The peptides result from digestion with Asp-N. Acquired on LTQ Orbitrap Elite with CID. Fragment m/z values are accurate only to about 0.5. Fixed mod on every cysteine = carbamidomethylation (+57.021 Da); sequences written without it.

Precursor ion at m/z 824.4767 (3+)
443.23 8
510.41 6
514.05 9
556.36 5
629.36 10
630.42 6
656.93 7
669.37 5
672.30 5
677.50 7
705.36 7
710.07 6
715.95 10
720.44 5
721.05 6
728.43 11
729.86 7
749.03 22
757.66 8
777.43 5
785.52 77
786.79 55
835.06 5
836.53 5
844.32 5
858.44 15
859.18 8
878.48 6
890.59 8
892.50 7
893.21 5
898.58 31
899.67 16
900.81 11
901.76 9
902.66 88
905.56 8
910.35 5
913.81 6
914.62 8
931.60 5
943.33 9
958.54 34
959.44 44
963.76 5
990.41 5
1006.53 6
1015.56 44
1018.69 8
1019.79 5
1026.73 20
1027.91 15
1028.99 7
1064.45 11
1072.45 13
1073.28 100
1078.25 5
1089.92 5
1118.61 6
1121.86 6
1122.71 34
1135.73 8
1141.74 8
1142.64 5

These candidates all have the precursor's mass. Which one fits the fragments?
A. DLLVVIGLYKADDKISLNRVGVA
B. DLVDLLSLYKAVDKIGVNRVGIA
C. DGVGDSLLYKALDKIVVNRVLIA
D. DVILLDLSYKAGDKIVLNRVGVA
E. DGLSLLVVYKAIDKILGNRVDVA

B.

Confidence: 0.99
Peak identities: b4 443.23; y10++ 514.05; b5 556.36; y6 629.36; y6 13C 630.42; b6 669.37; y14++ 720.44; y7 728.43; y8 785.52; y16++ 858.44; y9 898.58; y9 13C 899.67; y18++ 958.54; y19++ 1015.56; y10 1026.73; y10 13C 1027.91; y20++ 1072.45; y11 1141.74